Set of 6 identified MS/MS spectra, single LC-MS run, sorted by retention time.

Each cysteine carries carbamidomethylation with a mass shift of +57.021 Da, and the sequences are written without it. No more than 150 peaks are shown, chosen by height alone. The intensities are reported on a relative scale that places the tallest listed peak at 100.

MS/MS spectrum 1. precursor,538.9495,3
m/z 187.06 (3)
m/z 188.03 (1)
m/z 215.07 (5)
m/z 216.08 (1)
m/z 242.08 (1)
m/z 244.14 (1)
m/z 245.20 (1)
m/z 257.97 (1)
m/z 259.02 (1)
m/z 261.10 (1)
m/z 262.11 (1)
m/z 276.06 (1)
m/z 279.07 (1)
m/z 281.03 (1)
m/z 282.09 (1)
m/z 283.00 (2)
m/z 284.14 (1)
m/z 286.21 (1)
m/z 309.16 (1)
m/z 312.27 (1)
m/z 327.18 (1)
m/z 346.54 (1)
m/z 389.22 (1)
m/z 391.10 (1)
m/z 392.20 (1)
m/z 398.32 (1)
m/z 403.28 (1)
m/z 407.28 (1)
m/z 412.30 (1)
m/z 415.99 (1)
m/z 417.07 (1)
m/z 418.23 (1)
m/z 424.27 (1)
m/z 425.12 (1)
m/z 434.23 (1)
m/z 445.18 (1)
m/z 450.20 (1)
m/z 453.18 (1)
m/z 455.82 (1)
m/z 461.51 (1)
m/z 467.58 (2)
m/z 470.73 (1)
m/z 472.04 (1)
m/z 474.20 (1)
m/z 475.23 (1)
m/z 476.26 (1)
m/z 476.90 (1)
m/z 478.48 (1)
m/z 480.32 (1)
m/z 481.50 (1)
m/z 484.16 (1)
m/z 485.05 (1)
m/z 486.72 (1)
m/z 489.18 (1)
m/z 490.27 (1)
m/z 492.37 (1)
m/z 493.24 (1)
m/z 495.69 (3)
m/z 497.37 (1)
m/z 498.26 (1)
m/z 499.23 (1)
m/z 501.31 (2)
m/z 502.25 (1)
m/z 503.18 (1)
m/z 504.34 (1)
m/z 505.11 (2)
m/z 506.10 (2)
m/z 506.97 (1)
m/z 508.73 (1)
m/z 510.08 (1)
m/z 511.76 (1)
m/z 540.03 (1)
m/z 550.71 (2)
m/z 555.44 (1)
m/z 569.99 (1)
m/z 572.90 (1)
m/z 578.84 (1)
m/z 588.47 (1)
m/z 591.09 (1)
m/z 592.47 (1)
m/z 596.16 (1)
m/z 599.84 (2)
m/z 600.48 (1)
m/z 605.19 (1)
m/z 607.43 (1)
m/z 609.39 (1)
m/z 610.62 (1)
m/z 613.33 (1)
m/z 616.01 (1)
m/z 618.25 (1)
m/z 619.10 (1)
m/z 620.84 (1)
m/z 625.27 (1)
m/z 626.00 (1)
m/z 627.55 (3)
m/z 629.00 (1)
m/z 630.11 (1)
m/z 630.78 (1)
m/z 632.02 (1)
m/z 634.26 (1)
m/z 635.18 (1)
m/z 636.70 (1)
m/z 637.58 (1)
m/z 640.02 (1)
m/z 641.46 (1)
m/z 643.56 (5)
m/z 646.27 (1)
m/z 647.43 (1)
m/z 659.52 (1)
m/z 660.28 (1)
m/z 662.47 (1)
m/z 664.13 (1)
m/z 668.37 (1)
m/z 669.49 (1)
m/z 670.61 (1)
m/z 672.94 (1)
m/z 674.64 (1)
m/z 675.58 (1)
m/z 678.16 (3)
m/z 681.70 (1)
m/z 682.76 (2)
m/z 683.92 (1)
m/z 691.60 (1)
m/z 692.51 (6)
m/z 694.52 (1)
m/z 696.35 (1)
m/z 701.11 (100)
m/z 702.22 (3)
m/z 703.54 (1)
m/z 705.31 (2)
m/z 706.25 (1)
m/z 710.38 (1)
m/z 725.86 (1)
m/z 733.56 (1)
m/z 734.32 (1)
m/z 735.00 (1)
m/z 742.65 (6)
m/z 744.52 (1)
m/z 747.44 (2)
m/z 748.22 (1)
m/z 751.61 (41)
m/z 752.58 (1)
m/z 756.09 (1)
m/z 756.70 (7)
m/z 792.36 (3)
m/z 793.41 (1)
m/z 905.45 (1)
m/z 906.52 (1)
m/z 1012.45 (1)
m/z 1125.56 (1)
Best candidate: ITN[+0.9840]SVGHLSSTKIQE (strong, 95%)
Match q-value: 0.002
Protein match: Ribosome-associated molecular chaperone sks2 (sks2, Q10284)
Taxon: Schizosaccharomyces pombe
Peak identities:
a2	187.06
b2	215.07
y14+++	501.31
y11++	599.84
y12++	643.56
y13++	701.11
y14++	751.61
y7	792.36
y7 M+1	793.41

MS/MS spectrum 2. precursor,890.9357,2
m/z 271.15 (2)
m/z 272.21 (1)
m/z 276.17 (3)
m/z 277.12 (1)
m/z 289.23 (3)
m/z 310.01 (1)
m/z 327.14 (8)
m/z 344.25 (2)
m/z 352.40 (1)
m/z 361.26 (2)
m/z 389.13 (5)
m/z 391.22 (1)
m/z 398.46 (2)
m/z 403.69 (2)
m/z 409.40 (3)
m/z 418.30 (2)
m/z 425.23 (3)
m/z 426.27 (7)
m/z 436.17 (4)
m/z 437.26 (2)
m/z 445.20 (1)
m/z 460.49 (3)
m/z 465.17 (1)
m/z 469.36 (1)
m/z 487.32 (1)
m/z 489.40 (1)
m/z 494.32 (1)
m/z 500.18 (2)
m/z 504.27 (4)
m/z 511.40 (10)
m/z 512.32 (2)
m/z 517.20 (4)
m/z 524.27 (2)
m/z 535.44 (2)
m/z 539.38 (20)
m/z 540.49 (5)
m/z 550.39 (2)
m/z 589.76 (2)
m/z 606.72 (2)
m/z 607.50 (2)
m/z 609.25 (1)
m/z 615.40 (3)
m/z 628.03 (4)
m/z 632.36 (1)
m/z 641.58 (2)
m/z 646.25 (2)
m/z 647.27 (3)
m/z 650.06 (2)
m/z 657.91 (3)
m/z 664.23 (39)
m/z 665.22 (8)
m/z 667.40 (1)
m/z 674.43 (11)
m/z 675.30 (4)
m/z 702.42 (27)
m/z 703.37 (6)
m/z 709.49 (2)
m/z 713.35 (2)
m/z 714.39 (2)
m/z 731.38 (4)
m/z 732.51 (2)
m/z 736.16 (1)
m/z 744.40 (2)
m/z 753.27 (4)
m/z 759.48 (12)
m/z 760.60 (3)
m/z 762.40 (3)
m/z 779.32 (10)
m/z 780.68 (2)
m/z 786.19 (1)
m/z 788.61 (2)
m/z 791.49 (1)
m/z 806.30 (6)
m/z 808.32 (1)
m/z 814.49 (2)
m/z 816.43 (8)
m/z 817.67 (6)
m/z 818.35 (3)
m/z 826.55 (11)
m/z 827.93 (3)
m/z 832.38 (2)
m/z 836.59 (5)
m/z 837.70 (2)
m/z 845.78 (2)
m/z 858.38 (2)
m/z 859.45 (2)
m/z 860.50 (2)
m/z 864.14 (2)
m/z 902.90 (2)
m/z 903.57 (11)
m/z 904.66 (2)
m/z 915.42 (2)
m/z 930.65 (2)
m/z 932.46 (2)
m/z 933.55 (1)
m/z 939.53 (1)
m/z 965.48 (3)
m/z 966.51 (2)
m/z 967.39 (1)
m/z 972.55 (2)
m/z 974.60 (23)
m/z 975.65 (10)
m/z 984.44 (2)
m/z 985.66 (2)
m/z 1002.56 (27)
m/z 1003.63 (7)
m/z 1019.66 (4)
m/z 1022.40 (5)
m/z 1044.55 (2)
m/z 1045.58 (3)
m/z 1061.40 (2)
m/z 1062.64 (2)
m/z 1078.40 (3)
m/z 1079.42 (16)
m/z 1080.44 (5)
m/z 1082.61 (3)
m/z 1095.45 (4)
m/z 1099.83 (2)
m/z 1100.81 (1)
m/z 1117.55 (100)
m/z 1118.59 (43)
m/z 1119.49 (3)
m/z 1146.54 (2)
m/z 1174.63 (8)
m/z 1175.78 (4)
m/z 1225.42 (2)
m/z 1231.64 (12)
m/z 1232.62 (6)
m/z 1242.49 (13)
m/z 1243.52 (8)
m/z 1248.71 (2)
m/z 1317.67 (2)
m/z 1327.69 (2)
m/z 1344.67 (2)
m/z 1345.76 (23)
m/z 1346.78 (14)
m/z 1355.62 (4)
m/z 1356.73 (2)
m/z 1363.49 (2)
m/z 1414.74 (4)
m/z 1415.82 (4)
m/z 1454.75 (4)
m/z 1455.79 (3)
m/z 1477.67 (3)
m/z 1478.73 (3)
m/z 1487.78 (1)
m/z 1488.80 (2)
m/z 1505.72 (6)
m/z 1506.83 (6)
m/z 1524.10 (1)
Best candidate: GLRVIYGGSVN[+0.9840]GGNCKE (very strong, 99%)
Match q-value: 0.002
Protein match: Triosephosphate isomerase (tpi1, P07669)
Taxon: Schizosaccharomyces pombe
Peak identities:
y2	276.17
b3	327.14
b4	426.27
y3	436.17
a5	511.40
b5	539.38
b5 M+1	540.49
y6-H2O	646.25
y6-NH3	647.27
y6	664.23
y6 M+1	665.22
a6	674.43
b6	702.42
b6 M+1	703.37
a7	731.38
b7	759.48
b7 M+1	760.60
y7	779.32
b8	816.43
b9	903.57
b9 M+1	904.66
y9	965.48
a10	974.60
b10	1002.56
b10 M+1	1003.63
y10	1022.40
y11	1079.42
y11 M+1	1080.44
b11	1117.55
b11 M+1	1118.59
b12	1174.63
b12 M+1	1175.78
b13	1231.64
b13 M+1	1232.62
y12	1242.49
y12 M+1	1243.52
a14	1317.67
b14	1345.76
b14 M+1	1346.78
y13	1355.62
y13 M+1	1356.73
y14	1454.75
y14 M+1	1455.79
a15	1477.67
b15	1505.72
b15 M+1	1506.83

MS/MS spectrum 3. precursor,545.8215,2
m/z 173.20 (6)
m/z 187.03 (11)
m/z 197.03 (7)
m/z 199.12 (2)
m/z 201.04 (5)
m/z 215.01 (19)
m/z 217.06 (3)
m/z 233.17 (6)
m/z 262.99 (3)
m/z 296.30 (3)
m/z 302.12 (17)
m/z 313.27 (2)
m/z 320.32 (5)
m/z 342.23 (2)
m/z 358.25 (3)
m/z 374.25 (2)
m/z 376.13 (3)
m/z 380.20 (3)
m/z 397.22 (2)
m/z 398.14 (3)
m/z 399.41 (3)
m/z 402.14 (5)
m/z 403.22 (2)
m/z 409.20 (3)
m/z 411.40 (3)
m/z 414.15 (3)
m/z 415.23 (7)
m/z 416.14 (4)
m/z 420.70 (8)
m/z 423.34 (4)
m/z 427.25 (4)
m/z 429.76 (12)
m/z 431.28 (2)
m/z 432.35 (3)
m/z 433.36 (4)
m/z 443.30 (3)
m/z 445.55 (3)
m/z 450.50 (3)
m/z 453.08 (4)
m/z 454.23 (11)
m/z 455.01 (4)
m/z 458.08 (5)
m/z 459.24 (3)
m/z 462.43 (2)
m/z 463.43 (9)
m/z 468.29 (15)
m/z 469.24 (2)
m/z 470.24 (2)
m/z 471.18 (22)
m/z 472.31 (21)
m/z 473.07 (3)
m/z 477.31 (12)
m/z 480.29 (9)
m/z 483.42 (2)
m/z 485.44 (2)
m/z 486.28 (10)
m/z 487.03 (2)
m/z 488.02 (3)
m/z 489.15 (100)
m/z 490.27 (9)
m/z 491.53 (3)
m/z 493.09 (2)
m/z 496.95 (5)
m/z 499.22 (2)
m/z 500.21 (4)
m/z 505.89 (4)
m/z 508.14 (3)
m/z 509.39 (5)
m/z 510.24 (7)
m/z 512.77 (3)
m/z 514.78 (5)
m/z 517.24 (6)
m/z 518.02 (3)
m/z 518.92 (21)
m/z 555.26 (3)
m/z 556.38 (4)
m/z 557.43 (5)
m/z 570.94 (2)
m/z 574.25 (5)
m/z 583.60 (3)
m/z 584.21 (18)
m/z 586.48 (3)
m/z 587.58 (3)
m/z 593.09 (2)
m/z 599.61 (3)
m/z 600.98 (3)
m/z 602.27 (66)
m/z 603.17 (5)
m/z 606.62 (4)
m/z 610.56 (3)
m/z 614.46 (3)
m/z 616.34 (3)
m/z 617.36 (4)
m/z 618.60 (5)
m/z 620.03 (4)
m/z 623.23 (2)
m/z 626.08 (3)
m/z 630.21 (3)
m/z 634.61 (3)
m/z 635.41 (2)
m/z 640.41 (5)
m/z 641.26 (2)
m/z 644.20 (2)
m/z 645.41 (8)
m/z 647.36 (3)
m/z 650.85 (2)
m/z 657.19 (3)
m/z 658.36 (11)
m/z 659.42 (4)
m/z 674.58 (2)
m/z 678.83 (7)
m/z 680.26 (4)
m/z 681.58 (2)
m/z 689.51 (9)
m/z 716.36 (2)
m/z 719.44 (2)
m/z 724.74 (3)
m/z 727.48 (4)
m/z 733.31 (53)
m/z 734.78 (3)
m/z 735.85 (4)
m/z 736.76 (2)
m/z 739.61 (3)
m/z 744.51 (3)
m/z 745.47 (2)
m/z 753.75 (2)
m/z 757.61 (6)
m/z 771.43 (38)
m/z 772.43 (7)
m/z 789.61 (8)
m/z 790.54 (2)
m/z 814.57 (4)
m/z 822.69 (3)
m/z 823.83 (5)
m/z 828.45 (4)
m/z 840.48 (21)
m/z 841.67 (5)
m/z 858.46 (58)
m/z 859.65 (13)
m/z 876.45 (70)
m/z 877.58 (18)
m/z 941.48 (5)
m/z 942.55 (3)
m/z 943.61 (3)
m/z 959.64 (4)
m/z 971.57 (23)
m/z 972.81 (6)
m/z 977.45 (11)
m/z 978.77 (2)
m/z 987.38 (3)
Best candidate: ITSDKLLSLT (very strong, 99%)
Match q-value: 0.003
Peak identities:
a2	187.03
b2	215.01
y2	233.17
b3	302.12
b8++ or y8-H2O++	429.76
y9-H2O++	480.29
b9++	486.28
y9++	489.15
b6	658.36
b6 M+1	659.42
b7	771.43
b8-H2O	840.48
b8-H2O M+1	841.67
b8	858.46
b8 M+1	859.65
y8	876.45
y8 M+1	877.58
b9	971.57
y9	977.45

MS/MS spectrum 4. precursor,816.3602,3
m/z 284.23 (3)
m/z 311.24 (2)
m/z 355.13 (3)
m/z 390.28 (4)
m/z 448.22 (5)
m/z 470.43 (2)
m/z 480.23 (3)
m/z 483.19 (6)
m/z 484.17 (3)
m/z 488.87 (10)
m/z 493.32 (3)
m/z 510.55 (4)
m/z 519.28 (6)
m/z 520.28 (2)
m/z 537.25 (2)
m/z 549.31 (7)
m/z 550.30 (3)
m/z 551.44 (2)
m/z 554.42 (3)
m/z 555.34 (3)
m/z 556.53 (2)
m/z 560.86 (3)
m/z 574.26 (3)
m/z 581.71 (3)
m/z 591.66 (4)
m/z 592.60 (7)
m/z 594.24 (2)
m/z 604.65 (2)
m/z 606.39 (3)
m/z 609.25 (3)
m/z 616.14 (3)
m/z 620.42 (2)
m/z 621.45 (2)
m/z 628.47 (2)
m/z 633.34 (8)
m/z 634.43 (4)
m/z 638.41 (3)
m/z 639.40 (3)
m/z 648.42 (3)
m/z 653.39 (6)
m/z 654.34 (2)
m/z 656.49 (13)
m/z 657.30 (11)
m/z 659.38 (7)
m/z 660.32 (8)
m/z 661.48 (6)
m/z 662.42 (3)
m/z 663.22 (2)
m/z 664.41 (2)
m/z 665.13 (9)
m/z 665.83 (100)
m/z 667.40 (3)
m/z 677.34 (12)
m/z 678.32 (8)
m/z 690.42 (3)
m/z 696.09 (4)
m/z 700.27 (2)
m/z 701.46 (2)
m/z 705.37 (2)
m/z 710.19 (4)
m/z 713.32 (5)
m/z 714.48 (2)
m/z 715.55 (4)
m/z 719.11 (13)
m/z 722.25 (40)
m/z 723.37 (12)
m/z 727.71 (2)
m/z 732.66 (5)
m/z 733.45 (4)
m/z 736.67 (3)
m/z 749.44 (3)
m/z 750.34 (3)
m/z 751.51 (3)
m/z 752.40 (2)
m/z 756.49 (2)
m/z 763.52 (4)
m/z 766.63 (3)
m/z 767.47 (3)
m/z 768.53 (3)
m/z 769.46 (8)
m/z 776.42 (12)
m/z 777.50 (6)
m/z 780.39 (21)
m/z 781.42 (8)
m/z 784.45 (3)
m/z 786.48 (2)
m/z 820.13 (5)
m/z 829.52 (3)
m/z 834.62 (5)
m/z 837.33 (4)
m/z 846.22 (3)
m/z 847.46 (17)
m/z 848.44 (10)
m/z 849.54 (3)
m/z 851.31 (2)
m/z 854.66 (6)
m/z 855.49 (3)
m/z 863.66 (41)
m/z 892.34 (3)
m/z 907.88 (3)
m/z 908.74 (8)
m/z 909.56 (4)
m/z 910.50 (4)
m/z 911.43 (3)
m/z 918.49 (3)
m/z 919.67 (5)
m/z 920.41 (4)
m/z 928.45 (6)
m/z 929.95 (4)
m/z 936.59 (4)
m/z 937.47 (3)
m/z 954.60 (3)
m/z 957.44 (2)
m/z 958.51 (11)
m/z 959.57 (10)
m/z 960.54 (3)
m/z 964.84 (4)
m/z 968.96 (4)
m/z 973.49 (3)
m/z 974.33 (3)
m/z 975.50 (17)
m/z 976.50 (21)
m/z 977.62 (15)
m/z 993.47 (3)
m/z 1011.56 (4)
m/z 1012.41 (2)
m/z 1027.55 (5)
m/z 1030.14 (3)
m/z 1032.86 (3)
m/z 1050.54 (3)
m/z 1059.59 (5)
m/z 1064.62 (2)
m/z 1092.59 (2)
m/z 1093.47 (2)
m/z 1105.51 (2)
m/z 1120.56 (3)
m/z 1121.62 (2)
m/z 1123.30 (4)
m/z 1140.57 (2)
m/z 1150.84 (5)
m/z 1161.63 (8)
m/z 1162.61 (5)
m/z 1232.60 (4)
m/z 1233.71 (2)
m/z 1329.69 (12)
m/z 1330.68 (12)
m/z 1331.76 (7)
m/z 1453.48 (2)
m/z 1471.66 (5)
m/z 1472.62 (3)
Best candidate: AMQYDLSTTGGN[+0.9840]SGSPVFNEKNE (strong, 95%)
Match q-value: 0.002
Protein match: Glutamyl endopeptidase (sspA, P0C1U8)
Taxon: Staphylococcus aureus
Peak identities:
y3	390.28
y8++	488.87
y4	519.28
y4 M+1	520.28
b5	609.25
y5	633.34
y5 M+1	634.43
y14++	719.11
b6	722.25
b6 M+1	723.37
y6	780.39
y6 M+1	781.42
y17++	863.66
y8-H2O	958.51
y8	976.50
b9	1011.56
b9 M+1	1012.41
y10	1120.56
y10 M+1	1121.62
b15	1471.66
b15 M+1	1472.62

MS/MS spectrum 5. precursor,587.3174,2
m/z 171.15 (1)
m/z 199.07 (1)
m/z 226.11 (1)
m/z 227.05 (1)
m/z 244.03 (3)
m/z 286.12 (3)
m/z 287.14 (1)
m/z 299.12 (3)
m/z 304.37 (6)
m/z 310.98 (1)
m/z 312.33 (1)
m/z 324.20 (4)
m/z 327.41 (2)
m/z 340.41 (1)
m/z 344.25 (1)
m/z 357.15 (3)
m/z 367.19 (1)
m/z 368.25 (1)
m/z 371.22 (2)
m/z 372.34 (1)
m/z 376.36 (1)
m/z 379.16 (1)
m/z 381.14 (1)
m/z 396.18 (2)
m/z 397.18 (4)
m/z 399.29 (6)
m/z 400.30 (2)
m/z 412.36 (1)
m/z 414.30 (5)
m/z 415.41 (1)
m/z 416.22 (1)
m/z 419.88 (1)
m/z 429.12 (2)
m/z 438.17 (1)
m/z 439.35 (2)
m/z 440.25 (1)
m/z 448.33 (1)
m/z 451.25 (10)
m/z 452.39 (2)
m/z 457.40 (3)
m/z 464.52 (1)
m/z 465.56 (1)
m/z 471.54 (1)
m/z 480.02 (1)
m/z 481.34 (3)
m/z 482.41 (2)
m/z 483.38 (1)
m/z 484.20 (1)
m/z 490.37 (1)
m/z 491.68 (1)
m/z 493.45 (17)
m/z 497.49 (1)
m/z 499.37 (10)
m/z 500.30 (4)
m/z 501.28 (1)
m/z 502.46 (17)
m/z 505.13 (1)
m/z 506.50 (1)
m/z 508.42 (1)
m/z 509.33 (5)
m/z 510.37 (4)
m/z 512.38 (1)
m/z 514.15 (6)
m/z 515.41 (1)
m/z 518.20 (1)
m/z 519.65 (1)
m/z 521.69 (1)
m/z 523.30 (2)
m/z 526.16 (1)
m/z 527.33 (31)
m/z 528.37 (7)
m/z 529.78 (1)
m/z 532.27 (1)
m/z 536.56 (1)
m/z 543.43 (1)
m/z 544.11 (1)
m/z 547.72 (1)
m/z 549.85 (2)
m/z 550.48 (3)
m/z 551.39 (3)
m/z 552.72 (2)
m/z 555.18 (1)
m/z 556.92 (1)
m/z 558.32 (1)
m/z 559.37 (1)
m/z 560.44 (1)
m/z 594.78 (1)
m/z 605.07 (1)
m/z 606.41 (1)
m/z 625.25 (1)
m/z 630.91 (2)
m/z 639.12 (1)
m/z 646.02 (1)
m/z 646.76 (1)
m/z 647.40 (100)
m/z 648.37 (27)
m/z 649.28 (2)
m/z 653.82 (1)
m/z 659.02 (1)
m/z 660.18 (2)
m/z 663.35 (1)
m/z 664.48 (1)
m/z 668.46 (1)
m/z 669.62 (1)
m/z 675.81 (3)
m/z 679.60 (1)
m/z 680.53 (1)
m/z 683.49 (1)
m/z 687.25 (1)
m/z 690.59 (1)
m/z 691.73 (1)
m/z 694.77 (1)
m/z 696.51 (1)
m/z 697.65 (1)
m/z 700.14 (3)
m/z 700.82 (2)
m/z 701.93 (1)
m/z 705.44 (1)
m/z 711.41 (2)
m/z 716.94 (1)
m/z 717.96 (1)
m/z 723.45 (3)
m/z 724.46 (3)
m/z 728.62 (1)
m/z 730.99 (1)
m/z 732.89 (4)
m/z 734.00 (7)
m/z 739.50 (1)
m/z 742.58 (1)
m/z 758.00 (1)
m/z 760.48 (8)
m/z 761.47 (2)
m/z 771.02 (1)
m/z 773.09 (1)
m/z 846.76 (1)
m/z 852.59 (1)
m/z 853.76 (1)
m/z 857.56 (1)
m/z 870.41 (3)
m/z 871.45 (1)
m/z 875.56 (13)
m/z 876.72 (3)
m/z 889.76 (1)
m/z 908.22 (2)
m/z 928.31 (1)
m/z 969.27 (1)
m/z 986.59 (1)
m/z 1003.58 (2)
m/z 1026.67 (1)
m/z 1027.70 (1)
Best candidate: GLQDLPVFRE (very strong, 99%)
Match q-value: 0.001
Protein match: Probable arginine--tRNA ligase, cytoplasmic (mrs1, O74781)
Taxon: Schizosaccharomyces pombe
Peak identities:
y2-H2O	286.12
b3	299.12
y5++	324.20
b4-H2O	396.18
b4-NH3	397.18
b4	414.30
b4 M+1	415.41
y3	451.25
y3 M+1	452.39
y8-H2O++	493.45
a5	499.37
y8++	502.46
b5-H2O	509.33
b5	527.33
b5 M+1	528.37
y5	647.40
y5 M+1	648.37
b7	723.45
y6	760.48
y6 M+1	761.47
b8	870.41
b8 M+1	871.45
y7	875.56
y7 M+1	876.72

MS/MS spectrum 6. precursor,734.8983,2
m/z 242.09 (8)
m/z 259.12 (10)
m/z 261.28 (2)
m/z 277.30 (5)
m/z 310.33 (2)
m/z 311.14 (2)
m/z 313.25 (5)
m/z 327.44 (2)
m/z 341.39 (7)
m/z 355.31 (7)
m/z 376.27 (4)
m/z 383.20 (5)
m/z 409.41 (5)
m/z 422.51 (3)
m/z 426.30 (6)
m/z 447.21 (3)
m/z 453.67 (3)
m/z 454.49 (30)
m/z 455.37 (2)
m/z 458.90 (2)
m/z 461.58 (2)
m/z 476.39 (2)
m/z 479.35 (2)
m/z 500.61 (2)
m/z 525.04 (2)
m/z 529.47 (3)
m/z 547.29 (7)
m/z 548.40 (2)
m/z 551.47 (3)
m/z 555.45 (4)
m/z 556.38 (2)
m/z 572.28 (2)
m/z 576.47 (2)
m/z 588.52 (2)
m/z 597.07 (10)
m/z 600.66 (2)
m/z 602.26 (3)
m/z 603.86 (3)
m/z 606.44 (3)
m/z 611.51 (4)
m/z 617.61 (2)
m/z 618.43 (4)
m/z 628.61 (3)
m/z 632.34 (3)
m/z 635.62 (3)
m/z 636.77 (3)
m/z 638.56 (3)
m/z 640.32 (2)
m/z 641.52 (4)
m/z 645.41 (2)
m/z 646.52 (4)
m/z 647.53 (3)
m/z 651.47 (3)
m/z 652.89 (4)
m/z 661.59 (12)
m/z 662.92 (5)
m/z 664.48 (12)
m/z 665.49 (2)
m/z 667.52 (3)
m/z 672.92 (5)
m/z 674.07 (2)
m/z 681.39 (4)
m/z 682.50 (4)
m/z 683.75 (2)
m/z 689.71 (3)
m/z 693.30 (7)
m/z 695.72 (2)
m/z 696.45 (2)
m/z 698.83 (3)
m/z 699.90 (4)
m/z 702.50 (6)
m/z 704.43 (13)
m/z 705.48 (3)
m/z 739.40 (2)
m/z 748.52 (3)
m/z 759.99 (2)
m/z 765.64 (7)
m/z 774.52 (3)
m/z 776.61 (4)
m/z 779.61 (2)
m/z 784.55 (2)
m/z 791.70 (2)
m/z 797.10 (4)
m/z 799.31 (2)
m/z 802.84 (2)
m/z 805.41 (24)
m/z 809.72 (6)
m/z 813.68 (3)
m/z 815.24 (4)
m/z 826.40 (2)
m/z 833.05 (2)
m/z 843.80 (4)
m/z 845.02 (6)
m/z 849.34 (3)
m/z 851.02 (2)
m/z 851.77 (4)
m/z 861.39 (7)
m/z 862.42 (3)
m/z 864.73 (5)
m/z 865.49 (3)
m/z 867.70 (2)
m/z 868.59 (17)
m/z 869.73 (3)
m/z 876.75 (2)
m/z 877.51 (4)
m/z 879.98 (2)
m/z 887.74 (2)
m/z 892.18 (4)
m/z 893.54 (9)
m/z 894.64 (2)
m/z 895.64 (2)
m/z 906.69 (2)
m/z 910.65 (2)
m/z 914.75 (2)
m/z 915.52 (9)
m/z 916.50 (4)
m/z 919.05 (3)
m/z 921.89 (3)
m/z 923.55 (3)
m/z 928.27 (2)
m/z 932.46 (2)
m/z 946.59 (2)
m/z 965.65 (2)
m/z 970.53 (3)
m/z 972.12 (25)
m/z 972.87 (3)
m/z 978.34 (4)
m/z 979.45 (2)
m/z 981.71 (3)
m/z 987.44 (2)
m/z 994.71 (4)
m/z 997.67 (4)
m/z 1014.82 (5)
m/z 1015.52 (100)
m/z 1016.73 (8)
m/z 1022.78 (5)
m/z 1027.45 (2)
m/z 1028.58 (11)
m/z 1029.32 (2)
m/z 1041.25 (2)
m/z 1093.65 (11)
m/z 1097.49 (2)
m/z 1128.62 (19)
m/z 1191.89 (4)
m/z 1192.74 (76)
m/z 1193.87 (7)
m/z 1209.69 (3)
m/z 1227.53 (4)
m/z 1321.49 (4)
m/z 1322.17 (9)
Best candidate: VAAVLPITQEAVEE (very strong, 99%)
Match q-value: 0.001
Protein match: Large ribosomal subunit protein eL13 (rpl13, O74175)
Taxon: Schizosaccharomyces pombe
Peak identities:
y2-H2O	259.12
a4	313.25
y3	376.27
y4	447.21
b5	454.49
b5 M+1	455.37
b6	551.47
b7	664.48
b7 M+1	665.49
y6	704.43
y6 M+1	705.48
y7	805.41
b9	893.54
b9 M+1	894.64
y9	1015.52
b11	1093.65
y10	1128.62
b12	1192.74
b12 M+1	1193.87
y11-H2O	1209.69

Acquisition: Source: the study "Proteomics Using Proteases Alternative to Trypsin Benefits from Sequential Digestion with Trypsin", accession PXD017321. The sample derives from Schizosaccharomyces pombe OY26. Cells lysed in RIPA with protease inhibitors, short in-gel run on 4-12% Bis-Tris gel, reduction/alkylation, in-gel digestion (AspN or GluC, 16 h), C18 StageTip desalting; nanoLC C18 110 min gradient, Orbitrap Elite, top-20 CID in ion trap. Experimental condition: strain: oy26; material: whole cell lysate; extract: in-gel digest with GluC. Proteins were subjected to digestion with Glu-C. Acquisition: CID on LTQ Orbitrap Elite. MS2 resolution: low (0.5 m/z tolerance).